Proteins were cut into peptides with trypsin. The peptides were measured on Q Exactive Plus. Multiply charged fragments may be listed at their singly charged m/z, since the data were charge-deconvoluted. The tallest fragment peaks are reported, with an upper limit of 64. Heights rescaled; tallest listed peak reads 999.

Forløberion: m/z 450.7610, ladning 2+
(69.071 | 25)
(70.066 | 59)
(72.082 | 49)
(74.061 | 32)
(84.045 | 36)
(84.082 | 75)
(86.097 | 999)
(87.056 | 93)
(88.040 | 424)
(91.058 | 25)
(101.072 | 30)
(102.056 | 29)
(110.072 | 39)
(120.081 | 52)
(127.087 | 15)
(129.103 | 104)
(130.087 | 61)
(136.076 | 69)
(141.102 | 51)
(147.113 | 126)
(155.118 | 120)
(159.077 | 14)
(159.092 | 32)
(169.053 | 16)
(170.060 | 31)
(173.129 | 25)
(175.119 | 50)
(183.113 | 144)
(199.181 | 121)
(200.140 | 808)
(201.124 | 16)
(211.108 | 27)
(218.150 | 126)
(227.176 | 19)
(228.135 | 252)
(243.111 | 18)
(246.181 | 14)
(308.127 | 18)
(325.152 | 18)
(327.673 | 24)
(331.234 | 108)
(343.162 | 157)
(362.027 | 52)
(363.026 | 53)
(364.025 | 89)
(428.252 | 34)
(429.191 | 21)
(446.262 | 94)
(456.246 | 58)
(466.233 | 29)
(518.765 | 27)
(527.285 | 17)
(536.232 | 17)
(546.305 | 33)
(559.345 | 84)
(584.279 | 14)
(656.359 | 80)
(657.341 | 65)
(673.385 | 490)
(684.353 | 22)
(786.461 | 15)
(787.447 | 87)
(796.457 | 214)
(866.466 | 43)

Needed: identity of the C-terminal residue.
It is lysine (K).

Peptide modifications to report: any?
No, none to report.

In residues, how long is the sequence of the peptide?
Number of residues: 8.

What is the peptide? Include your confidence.
NINLDIAK, probability 99%

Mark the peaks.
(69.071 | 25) ?
(70.066 | 59) ?
(72.082 | 49) ?
(74.061 | 32) ?
(84.045 | 36) ?
(84.082 | 75) imm K-NH3
(86.097 | 999) imm L/I
(87.056 | 93) a1
(88.040 | 424) imm D
(91.058 | 25) ?
(101.072 | 30) ?
(102.056 | 29) ?
(110.072 | 39) ?
(120.081 | 52) ?
(127.087 | 15) ?
(129.103 | 104) y1-H2O
(130.087 | 61) y1-NH3
(136.076 | 69) ?
(141.102 | 51) ?
(147.113 | 126) y1
(155.118 | 120) ?
(159.077 | 14) ?
(159.092 | 32) ?
(169.053 | 16) ?
(170.060 | 31) ?
(173.129 | 25) ?
(175.119 | 50) ?
(183.113 | 144) ?
(199.181 | 121) ?
(200.140 | 808) a2
(201.124 | 16) y2-NH3
(211.108 | 27) b2-NH3
(218.150 | 126) y2
(227.176 | 19) ?
(228.135 | 252) b2
(243.111 | 18) ?
(246.181 | 14) ?
(308.127 | 18) ?
(325.152 | 18) b3-NH3
(327.673 | 24) ?
(331.234 | 108) y3
(343.162 | 157) int(NLD)
(362.027 | 52) ?
(363.026 | 53) ?
(364.025 | 89) ?
(428.252 | 34) y4-H2O
(429.191 | 21) ?
(446.262 | 94) y4
(456.246 | 58) int(INLD)
(466.233 | 29) ?
(518.765 | 27) ?
(527.285 | 17) ?
(536.232 | 17) ?
(546.305 | 33) ?
(559.345 | 84) y5
(584.279 | 14) ?
(656.359 | 80) y6-NH3
(657.341 | 65) ?
(673.385 | 490) y6
(684.353 | 22) ?
(786.461 | 15) ?
(787.447 | 87) ?
(796.457 | 214) ?
(866.466 | 43) ?

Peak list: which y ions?
y1, y2, y3, y4, y5 and y6.